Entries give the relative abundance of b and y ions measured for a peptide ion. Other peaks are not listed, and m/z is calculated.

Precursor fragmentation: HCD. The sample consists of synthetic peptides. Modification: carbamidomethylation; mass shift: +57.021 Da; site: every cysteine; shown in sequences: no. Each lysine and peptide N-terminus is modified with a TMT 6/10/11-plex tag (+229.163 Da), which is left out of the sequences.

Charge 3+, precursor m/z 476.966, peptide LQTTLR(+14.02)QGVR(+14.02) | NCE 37
189.135 999 y1
237.145 20 y4²⁺
288.203 40 y2
322.204 30 y5²⁺
343.254 280 b1
345.224 300 y3
378.746 60 y6²⁺
429.269 50 y7²⁺
471.313 470 b2
473.283 619 y4
478.808 70 b6²⁺
479.793 100 y8²⁺
542.837 50 b7²⁺
543.823 230 y9²⁺
571.348 380 b8²⁺
572.361 300 b3
620.882 190 b9²⁺
673.408 350 b4
786.492 120 b5
1086.638 10 y9

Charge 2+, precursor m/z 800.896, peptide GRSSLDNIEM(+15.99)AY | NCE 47
182.081 180 y1
253.118 50 y2
287.192 50 b1
423.238 999 b6²⁺
443.293 60 b2
480.259 420 b7²⁺
530.325 10 b3
536.801 50 b8²⁺
601.322 150 b9²⁺
617.357 50 b4
730.441 70 b5
845.468 480 b6
959.511 330 b7
1072.595 20 b8
1201.637 20 b9

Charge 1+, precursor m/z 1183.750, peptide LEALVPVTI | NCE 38
233.150 50 y2
343.254 170 b1
429.271 10 y4
472.297 470 b2
543.334 999 b3
656.418 729 b4
755.486 130 b5

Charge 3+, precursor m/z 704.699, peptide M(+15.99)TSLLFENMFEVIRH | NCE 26
156.077 350 y1
312.178 280 y2
327.190 30 y5²⁺
377.206 10 b1
400.724 140 y6²⁺
425.262 230 y3
466.245 90 y7²⁺
523.266 220 y8²⁺
524.330 290 y4
565.285 60 b3
587.787 150 y9²⁺
653.373 490 y5
661.322 170 y10²⁺
678.369 579 b4
717.864 40 y11²⁺
791.453 999 b5
800.441 819 y6
931.482 160 y7
938.522 300 b6
979.010 440 b14²⁺
1045.525 250 y8
1067.564 190 b7
1174.567 130 y9
1181.607 140 b8
1312.648 70 b9
1321.636 70 y10

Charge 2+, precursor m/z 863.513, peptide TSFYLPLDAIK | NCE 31
331.218 140 b1
376.276 360 y1
418.250 130 b2
443.284 10 y6²⁺
489.360 110 y2
560.397 629 y3
565.318 220 b3
675.424 80 y4
728.382 490 b4
788.508 40 y5
841.466 909 b5
885.561 999 y6
998.645 230 y7
1051.603 60 b7
1161.708 150 y8
1166.630 430 b8
1237.667 100 b9
1308.776 80 y9
1350.751 110 b10
1395.808 120 y10

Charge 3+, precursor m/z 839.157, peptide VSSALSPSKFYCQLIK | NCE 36
329.239 545 b1
376.276 999 y1
416.271 182 b2
489.360 363 y2
503.303 182 b3
574.340 454 b4
602.444 272 y3
658.403 363 b9²⁺
687.424 545 b5
730.502 182 y4
731.937 363 b10²⁺
774.456 545 b6
779.465 91 y8²⁺
813.469 272 b11²⁺
871.509 545 b7
890.533 272 y5
893.484 182 b12²⁺
915.023 363 y11²⁺
957.513 454 b13²⁺
958.541 91 b8
971.565 182 y12²⁺
1007.084 91 y13²⁺
1014.055 363 b14²⁺
1050.600 182 y14²⁺
1053.596 272 y6
1070.597 272 b15²⁺
1094.116 545 y15²⁺
1200.665 182 y7

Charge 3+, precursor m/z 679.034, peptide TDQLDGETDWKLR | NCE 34
175.119 200 y1
331.218 40 b1
416.274 999 y4²⁺
446.245 240 b2
524.311 200 y6²⁺
574.303 80 b3
617.343 639 y8²⁺
795.428 40 y11²⁺
802.414 160 b5
930.991 40 b12²⁺